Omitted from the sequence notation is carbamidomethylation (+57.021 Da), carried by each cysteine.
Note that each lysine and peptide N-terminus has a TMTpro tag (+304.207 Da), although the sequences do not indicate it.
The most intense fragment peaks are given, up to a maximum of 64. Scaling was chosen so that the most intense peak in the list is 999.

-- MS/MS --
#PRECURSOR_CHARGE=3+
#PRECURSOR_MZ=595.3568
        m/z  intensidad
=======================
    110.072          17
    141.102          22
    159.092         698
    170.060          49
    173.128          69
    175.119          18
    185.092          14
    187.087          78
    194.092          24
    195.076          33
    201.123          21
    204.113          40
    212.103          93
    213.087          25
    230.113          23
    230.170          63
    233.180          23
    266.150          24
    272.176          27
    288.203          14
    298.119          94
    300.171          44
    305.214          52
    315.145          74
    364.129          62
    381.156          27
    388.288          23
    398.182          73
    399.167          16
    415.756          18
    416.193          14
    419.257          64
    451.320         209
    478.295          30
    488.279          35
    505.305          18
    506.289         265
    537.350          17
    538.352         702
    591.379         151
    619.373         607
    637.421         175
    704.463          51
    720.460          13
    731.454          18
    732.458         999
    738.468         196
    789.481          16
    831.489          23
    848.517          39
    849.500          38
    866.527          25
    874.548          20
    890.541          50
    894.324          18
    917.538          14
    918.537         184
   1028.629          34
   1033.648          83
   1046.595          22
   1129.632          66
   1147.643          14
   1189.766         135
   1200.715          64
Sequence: NSILWQTVSK - confident, 99%
Modified residues: only the fixed ones
Formula: C69[13C]14H136N16[15N]4O22
Theoretical neutral mass: 1783.0489 Da
Error: -0.2 ppm
Share of listed intensity explained: 82%
Cleavages seen: 9 of 9
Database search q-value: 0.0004
Protein's organism: Python bivittatus
Precursor neutral mass: 1783.049 Da
Peak labels: 451.32 = y1, 538.35 = y2, 637.42 = y3, 738.47 = y4, 866.53 = y5, 419.26 = b1, 506.29 = b2, 619.37 = b3, 732.46 = b4, 918.54 = b5, 1046.60 = b6, 1147.64 = b7, 720.46 = y4-H2O, 848.52 = y5-H2O, 849.50 = y5-NH3, 488.28 = b2-H2O, 1129.63 = b7-H2O, 478.30 = a2, 591.38 = a3, 704.46 = a4, 890.54 = a5, 173.13 = internal-SI-CO, 201.12 = internal-SI, 212.10 = internal-QT-H2O, 230.11 = internal-QT, 272.18 = internal-LW-CO, 300.17 = internal-LW, 315.15 = internal-WQ, 398.18 = internal-WQT-H2O, 416.19 = internal-WQT, 159.09 = imm W, 305.21 = intact tag

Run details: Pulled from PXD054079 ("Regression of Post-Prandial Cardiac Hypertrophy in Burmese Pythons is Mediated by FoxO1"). The sample is from Python bivittatus. Sample details: material: heart ventricle tissue; mixed: pooled feeding timepoints (TMT multiplex). Protease used: trypsin. The instrument used was Q Exactive HF-X. Where isotope peaks gave a fragment's charge, it was converted to its singly charged m/z.